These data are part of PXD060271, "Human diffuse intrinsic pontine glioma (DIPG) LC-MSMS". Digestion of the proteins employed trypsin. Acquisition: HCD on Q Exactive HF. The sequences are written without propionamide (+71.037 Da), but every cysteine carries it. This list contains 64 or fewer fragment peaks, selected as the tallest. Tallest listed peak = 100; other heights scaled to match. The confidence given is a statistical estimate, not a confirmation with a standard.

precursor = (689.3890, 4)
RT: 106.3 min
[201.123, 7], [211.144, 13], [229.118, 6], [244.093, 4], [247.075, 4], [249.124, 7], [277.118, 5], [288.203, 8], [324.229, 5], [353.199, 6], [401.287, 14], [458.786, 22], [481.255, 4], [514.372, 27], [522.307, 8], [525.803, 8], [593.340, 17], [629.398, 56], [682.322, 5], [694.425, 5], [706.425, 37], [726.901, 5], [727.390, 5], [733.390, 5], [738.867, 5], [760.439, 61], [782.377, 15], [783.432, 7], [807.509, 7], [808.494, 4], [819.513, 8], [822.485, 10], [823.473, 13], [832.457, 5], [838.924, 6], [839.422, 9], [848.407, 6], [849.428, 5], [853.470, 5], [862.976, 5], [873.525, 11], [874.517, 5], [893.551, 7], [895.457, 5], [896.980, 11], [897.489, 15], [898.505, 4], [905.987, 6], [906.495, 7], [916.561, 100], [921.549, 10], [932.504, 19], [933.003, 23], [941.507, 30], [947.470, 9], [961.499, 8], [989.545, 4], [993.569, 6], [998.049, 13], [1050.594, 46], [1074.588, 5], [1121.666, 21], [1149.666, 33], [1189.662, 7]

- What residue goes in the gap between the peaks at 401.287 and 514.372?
  The interval measures 113.085 and matches leucine or isoleucine (L/I), residue mass 113.084.

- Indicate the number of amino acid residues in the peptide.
  24 residues in total.

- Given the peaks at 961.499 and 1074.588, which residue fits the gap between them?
  The separation is 113.089, consistent with leucine or isoleucine (L/I) at residue mass 113.084.

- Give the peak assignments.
    201.123 int(DL-CO)
  229.118 int(DL)
  247.075 int(MD)
  288.203 y2
  401.287 y3
  481.255 b8 2+
  514.372 y4
  629.398 y5
  726.901 b12 2+
  733.390 b6
  760.439 y6
  783.432 b13 2+
  832.457 y15-NH3 2+
  853.470 b15-H2O 2+
  873.525 y7
  896.980 b16-H2O 2+
  897.489 b16-H2O 2+ 13C
  905.987 b16 2+
  906.495 b16 2+ 13C
  932.504 b17-H2O 2+
  933.003 b17-NH3 2+
  941.507 b17 2+
  961.499 b8
  989.545 b18-NH3 2+
  998.049 b18 2+
  1074.588 b9
  1189.662 y11

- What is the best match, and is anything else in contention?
  KKDDFVDLLLQHIGTSAIMDLLLR
Confidence: 99%

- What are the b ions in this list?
  b6, b8, b9, b12, b13, b16, b17 and b18.